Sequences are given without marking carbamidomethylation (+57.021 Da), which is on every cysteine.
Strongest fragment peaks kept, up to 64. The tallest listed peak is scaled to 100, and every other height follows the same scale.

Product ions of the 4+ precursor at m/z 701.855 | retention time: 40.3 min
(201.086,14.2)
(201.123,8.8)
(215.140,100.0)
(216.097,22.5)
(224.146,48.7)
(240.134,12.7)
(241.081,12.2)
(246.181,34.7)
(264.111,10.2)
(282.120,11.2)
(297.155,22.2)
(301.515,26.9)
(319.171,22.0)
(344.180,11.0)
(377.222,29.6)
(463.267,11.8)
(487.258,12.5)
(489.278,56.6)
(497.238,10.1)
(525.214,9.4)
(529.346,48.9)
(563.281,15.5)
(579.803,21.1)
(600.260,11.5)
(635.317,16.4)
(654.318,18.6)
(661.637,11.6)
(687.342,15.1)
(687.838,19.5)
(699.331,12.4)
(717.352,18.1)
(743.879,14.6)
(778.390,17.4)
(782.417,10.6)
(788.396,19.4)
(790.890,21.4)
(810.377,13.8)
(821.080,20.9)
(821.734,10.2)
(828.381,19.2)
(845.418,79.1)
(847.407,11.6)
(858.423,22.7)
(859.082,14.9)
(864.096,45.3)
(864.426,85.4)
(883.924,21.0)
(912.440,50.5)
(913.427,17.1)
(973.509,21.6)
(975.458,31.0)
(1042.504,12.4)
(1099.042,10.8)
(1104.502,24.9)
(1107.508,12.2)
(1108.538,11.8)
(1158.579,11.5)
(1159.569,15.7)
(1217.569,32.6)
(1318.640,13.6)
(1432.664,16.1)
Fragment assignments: 246.181 = y2 +VK, 377.222 = y3 +M, 563.281 = y5 +AD, 788.396 = y7 +PQ, 845.418 = y8 +G, 973.509 = y9 +K, 487.258 = y9 2+, 1158.579 = y11 +GQ, 579.803 = y11 2+, 687.342 = y13 2+ +SQ, 743.879 = y14 2+ +I, 821.080 = y22 3+, 864.096 = y23 3+ +E, 215.140 = b2 +TL, 344.180 = b3 +E, 1042.504 = b9, 1318.640 = b11 +FE, 828.381 = y8-NH3, 635.317 = y12-NH3 2+, 297.155 = int PQA, 687.838 = y13 2+ iso1, 864.426 = y23 3+ iso1
Call: TLEEGQRVEFEISQGQKGPQADMVK (confidence 99%)
Modifications: none | Calculated monoisotopic mass: 2803.3811 Da | Explained intensity: 46% | Protein match: Cold-shock protein (OGH68_16420, A0ABY6I7D8) | Residues: 40-64 | Taxon: Streptomyces peucetius | Neutral mass: 2803.391 Da | Stretches of unproven order: T1-L2, E4-E9, F10-E11, S13-Q14, G15-Q16, P19-Q20, A21-D22, V24-K25

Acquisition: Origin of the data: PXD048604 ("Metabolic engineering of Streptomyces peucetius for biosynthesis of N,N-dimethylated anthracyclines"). Organism(s): Streptomyces peucetius subsp. caesius. Proteolysis: trypsin. Spectra were recorded on Q Exactive HF using HCD fragmentation.